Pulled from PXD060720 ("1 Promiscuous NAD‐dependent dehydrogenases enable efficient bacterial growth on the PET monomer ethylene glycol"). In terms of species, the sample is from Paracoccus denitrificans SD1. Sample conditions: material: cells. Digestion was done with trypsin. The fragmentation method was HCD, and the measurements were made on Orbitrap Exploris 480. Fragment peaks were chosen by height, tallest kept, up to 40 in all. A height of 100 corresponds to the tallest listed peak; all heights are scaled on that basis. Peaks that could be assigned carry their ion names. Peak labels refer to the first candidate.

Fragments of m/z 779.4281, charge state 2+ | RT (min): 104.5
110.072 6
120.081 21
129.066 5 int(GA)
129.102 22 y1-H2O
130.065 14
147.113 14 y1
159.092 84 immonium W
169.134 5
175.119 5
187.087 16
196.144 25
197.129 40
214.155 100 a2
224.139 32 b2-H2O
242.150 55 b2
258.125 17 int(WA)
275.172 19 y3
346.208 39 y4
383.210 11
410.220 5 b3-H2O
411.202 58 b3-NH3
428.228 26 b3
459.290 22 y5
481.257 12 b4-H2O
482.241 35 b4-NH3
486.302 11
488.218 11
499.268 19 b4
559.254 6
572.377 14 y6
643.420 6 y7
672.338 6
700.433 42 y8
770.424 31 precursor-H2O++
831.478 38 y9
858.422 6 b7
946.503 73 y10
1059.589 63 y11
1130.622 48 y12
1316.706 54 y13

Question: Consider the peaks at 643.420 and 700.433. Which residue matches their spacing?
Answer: Difference 57.013, in line with glycine (G) (residue mass 57.021).

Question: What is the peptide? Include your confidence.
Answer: QLWALDMGALIAGAK [99%]

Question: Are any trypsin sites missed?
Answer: There are none.

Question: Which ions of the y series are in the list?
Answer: y1, y3, y4, y5, y6, y7, y8, y9, y10, y11, y12 and y13.

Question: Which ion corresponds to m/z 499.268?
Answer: The ion b4 accounts for m/z 499.268: the first 4 residues (QLWA), charge 1+.